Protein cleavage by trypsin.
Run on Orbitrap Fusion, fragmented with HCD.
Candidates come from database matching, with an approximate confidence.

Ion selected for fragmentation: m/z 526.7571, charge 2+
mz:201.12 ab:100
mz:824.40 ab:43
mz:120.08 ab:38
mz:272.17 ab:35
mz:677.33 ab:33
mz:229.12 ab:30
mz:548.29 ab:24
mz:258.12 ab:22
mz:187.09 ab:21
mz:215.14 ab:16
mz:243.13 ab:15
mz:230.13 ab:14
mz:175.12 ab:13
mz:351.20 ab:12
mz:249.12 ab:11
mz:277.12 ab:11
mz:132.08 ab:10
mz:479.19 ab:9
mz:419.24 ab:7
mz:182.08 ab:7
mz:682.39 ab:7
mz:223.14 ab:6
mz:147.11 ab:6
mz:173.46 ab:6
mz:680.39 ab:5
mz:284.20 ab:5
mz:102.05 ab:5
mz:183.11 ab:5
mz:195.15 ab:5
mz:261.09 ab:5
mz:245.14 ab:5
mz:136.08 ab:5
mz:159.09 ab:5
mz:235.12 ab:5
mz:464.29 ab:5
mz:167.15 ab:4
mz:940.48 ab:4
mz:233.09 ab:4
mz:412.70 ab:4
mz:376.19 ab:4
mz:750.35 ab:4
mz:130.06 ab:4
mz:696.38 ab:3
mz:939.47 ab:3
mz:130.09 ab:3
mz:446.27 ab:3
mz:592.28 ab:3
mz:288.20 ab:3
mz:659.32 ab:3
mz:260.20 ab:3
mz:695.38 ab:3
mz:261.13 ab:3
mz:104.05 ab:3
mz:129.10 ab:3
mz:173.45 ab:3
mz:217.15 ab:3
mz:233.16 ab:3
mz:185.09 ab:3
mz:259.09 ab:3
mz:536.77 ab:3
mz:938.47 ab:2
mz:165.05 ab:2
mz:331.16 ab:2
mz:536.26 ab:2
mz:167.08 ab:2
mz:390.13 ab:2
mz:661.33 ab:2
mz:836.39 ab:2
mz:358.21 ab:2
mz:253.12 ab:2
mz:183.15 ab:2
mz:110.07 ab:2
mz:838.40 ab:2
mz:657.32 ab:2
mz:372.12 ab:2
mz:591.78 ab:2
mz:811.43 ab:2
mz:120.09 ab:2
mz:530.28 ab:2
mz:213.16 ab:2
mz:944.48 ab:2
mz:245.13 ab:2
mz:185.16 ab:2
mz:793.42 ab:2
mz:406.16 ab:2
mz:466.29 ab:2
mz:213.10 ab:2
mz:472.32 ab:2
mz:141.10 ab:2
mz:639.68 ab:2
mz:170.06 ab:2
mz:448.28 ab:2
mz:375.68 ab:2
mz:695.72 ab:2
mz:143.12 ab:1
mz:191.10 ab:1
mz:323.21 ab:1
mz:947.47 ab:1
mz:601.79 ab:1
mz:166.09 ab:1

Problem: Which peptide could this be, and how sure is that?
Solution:
#1 DLFEEMIR | near certain

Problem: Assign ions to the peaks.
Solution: 201.12 = a2, 824.40 = y6, 120.08 = imm F, 677.33 = y5, 229.12 = b2, 548.29 = y4, 175.12 = y1, 249.12 = internal-FE-CO, 277.12 = internal-FE, 419.24 = y3, 102.05 = imm E, 261.09 = internal-EM, 233.09 = internal-EM-CO, 412.70 = y6++, 376.19 = b3, 288.20 = y2, 659.32 = y5-H2O, 104.05 = imm M, 259.09 = internal-EE, 390.13 = internal-EEM, 372.12 = internal-EEM-H2O, 530.28 = y4-H2O, 406.16 = internal-FEE

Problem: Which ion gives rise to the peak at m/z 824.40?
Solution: The peak at m/z 824.40 comes from y6, that is, the last 6 residues (FEEMIR), charge 1+.

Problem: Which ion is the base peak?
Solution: The ion at m/z 201.12 is a2, corresponding to the first 2 residues (DL), charge 1+, minus CO.

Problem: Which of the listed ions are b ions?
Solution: b2 and b3.